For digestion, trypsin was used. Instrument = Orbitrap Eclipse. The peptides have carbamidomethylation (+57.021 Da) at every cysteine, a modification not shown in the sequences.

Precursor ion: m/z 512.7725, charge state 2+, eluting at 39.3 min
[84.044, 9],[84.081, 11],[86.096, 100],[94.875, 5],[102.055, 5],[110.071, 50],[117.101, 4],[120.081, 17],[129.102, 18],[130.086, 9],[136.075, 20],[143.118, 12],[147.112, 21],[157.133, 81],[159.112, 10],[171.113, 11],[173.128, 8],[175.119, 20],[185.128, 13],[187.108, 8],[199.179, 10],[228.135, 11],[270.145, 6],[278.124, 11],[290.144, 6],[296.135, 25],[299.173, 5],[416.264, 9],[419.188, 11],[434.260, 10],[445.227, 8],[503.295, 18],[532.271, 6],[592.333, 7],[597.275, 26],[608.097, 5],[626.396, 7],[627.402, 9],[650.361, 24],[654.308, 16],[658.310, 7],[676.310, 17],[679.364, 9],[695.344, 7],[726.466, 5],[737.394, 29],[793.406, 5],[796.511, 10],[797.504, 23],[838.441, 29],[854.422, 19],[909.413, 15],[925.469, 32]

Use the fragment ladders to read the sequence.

The precursor is at m/z 512.7725, its charge is 2+, and its neutral mass is 1023.530 Da.

Here is the y series, read from the C-terminus and starting from water plus a proton (19.018):
y1 175.119: +156.101 = R
y(n) 416.264: +241.145 = perhaps L/I + Q (order unknown)
y(n) 503.295: +87.031 = S
y(n) 650.361: +147.066 = F
y(n) 737.394: +87.033 = S
y(n) 838.441: +101.047 = T
y(n) 925.469: +87.028 = S
Subtract the last y ion from the whole peptide (MH+): 99.07 = V

Reading, N- to C-terminus: VSTSFS[241.145 Da]R (unresolved stretches are given as masses).

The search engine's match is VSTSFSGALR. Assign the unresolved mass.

241.145: GAL, 241.143 by calculation
The peptide's calculated mass is 1023.535 Da.

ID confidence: probable
Labelled peaks: 86.096: Imm-L/I, 925.469: y9, 737.394: y7, 838.441: y8, 650.361: y6, 175.119: y1, 503.295: y5, 120.081: Imm-F, 159.112: a2, 416.264: y4, 187.108: b2, 270.145: b3-H2O